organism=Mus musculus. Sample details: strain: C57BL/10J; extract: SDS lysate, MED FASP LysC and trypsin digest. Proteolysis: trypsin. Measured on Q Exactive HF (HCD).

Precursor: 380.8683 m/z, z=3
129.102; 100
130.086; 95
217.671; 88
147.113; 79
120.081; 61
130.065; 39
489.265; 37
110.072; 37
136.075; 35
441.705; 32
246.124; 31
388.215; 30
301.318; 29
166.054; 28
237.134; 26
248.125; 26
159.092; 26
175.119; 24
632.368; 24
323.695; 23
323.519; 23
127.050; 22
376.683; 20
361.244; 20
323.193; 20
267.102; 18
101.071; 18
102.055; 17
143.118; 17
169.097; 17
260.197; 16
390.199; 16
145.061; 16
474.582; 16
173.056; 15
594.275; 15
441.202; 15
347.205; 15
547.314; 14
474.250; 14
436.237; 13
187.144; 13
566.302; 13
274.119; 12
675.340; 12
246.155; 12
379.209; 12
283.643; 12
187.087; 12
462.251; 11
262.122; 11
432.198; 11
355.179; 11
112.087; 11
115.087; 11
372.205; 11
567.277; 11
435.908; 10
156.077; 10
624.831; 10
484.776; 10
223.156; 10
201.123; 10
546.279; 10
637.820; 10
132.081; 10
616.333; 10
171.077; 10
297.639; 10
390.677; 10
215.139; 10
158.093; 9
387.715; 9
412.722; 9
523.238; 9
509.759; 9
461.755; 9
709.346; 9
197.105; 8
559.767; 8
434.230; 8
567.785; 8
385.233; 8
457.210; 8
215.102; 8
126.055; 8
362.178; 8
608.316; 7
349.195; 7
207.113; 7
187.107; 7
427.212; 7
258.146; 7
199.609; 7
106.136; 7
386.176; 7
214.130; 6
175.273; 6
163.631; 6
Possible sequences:
  GDGRHAWTLK (confidence 99%)
Formula: C50H77N17O14
Theoretical neutral mass: 1139.5836 Da
Protein: Diacylglycerol kinase gamma (Dgkg, Q91WG7)
Measured neutral mass: 1139.583 Da
Ions assigned:
y1: 147.113
y2: 260.197
y3: 361.244
y8(2+): 484.776
y8(3+): 323.519
b2: 173.056
b4: 386.176
b5: 523.238
b5(2+): 262.122
b6: 594.275
b6(2+): 297.639
b7(2+): 390.677
b8(2+): 441.202
y1-H2O: 129.102
y1-NH3: 130.086
b8-H2O(2+): 432.198
a2: 145.061
immonium H: 110.072
immonium R-NH3: 112.087
immonium W: 159.092